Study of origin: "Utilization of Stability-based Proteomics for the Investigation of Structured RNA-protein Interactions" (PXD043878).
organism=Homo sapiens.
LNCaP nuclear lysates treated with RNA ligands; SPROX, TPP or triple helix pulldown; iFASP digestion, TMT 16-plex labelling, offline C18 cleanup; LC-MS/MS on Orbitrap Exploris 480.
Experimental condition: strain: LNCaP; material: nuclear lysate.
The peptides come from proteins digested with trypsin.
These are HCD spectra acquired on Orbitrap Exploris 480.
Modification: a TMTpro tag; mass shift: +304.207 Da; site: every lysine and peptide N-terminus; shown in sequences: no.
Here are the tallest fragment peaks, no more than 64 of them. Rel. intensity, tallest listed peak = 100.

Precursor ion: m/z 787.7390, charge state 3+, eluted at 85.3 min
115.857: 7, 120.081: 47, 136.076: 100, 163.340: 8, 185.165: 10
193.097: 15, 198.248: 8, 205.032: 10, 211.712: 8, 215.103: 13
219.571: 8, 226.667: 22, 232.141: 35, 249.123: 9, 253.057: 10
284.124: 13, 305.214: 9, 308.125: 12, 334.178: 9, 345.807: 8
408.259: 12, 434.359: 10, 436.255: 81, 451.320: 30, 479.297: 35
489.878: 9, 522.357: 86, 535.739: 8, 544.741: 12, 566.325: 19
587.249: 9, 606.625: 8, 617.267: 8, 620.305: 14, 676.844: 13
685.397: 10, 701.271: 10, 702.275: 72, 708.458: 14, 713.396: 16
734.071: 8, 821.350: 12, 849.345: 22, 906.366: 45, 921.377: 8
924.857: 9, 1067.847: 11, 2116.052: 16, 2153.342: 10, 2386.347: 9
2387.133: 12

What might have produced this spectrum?
MC(triox)DFGISGYLVDSVAK 0.90

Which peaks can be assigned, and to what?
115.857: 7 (none), 120.081: 47 (immonium F), 136.076: 100 (immonium Y), 163.340: 8 (none), 185.165: 10 (none)
193.097: 15 (none), 198.248: 8 (none), 205.032: 10 (none), 211.712: 8 (none), 215.103: 13 (VD internal)
219.571: 8 (none), 226.667: 22 (none), 232.141: 35 (none), 249.123: 9 (none), 253.057: 10 (none)
284.124: 13 (none), 305.214: 9 (whole tag), 308.125: 12 (SGY internal), 334.178: 9 (GYL internal), 345.807: 8 (none)
408.259: 12 (a1), 434.359: 10 (none), 436.255: 81 (b1), 451.320: 30 (y1), 479.297: 35 (none)
489.878: 9 (none), 522.357: 86 (y2), 535.739: 8 (none), 544.741: 12 (none), 566.325: 19 (none)
587.249: 9 (b2), 606.625: 8 (none), 617.267: 8 (none), 620.305: 14 (none), 676.844: 13 (none)
685.397: 10 (none), 701.271: 10 (none), 702.275: 72 (b3), 708.458: 14 (y4), 713.396: 16 (none)
734.071: 8 (none), 821.350: 12 (a4), 849.345: 22 (b4), 906.366: 45 (b5), 921.377: 8 (none)
924.857: 9 (none), 1067.847: 11 (none), 2116.052: 16 (none), 2153.342: 10 (none), 2386.347: 9 (none)
2387.133: 12 (none)